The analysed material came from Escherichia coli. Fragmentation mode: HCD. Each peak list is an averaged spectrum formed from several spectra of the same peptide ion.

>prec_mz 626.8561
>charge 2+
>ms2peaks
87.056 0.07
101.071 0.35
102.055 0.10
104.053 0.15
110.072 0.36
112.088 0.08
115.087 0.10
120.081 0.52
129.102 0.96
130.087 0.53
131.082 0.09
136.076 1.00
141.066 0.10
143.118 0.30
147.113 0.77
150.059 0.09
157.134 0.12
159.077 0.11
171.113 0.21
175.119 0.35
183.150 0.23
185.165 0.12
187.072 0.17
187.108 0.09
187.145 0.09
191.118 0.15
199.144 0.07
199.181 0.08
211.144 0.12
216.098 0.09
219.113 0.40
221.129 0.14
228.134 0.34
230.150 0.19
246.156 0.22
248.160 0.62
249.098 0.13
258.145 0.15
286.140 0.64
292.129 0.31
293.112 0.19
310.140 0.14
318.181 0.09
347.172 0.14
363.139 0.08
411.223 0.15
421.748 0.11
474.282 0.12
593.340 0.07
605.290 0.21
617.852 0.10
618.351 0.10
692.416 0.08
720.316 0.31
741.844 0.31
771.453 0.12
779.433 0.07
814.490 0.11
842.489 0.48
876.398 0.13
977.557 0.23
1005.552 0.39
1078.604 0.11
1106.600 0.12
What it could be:
- FGLRPSIAYTK [99%]
PTMs: none
Cleavages seen: 6 of 10
Protein: Outer membrane porin F (ompF, P02931)
Residues: 289-299
Taxon: Escherichia coli
Marked peaks:
Imm-R-NH3	112.088
Imm-F	120.081
y1-H2O	129.102
y1-NH3	130.087
Imm-Y	136.076
y1	147.113
y2-H2O	230.150
y2	248.160
b3	318.181
y3	411.223
b8++	421.748
b4	474.282
precursor-H2O++	617.852
precursor-H2O++ isotope	618.351
b7	771.453
y7	779.433
a8	814.490
b8	842.489
a9	977.557
b9	1005.552
a10	1078.604
b10	1106.600